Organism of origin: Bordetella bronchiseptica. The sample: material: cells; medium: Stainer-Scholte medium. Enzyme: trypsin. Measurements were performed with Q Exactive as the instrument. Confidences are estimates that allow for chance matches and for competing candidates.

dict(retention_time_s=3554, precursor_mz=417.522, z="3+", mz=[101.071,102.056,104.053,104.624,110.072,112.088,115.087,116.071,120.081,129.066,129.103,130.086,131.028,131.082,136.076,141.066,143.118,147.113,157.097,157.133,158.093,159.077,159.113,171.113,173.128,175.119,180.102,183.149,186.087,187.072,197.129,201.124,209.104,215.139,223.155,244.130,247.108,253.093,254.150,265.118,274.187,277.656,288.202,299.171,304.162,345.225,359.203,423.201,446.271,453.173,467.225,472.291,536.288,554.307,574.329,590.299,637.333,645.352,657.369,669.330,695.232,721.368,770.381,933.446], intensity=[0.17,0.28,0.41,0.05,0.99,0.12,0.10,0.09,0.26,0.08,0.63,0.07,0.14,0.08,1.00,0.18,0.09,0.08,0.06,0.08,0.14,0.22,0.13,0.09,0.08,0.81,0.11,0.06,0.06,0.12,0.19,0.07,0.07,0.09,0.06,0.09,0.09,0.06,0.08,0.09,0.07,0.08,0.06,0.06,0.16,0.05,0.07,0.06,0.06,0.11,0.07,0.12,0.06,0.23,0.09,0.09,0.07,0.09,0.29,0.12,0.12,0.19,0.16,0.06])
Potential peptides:
- MGEYTDHIER 99%
Molecular formula: C52H79N15O19S
Matched intensity: 51%
Taxon: Bordetella bronchiseptica
Order not shown by the fragments: M1-E3, H7-I8
What each peak is: 102.06 E immonium | 104.05 M immonium | 110.07 H immonium | 112.09 R-NH3 immonium | 136.08 Y immonium | 158.09 y1-NH3 | 159.08 int. GE-CO | 175.12 y1 | 187.07 int. GE | 247.11 int. YT-H2O | 253.09 int. DH | 265.12 int. YT | 277.66 y4++ | 304.16 y2 | 467.23 y7++ | 554.31 y4 | 669.33 y5 | 770.38 y6 | 933.45 y7
Looks chimeric with: IGQLTM(ox)R, 2+, precursor 417.73. Ions: 171.11 b2 | 299.17 b3 | 423.20 y3 | 536.29 y4 | 721.37 y6